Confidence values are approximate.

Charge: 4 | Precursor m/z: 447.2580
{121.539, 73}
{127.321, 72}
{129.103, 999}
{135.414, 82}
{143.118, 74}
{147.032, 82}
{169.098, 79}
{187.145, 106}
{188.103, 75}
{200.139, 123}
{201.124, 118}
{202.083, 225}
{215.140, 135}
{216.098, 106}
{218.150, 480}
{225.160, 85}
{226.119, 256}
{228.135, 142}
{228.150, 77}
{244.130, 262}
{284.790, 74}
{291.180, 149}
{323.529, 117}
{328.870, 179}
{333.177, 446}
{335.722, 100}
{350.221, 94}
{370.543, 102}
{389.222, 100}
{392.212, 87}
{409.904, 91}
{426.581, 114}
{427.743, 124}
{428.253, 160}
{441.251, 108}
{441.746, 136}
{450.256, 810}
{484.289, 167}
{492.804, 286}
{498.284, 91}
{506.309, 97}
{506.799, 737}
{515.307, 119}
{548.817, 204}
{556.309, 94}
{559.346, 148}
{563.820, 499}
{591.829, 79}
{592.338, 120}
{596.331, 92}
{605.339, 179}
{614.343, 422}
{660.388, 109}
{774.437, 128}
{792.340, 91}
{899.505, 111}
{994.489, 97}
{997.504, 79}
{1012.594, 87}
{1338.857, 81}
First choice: DRKKAVSNINTLLDKA
Probability: 90%
Mods: none
Monoisotopic mass: 1785.0108 Da
Intensity explained: 57%
Cleavages seen: 6 of 15
Precursor neutral mass: 1785.003 Da
Order not shown by the fragments: D1-N8, K15-A16
Peak labels:
ion	m/z
y2	218.150
y3	333.177
y5	559.346
y6	660.388
y7	774.437
b8	899.505
b8^2	450.256
b9	1012.594
b9^2	506.799
b10^2	563.820
b11^2	614.343
y2-H2O	200.139
y2-NH3	201.124
y4-H2O	428.253
b5-H2O^2	291.180
b8-H2O^2	441.251
b8-NH3^2	441.746
b9-NH3^2	498.284
b11-H2O^2	605.339
TL-CO internal	187.145
NT-CO internal	188.103
SN internal	202.083
TL internal	215.140
NT internal	216.098
NI internal	228.135
DK internal	244.130

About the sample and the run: The enzyme used for digestion was Asp-N. For these measurements the instrument was Orbitrap Exploris 480 and fragmentation was done by HCD.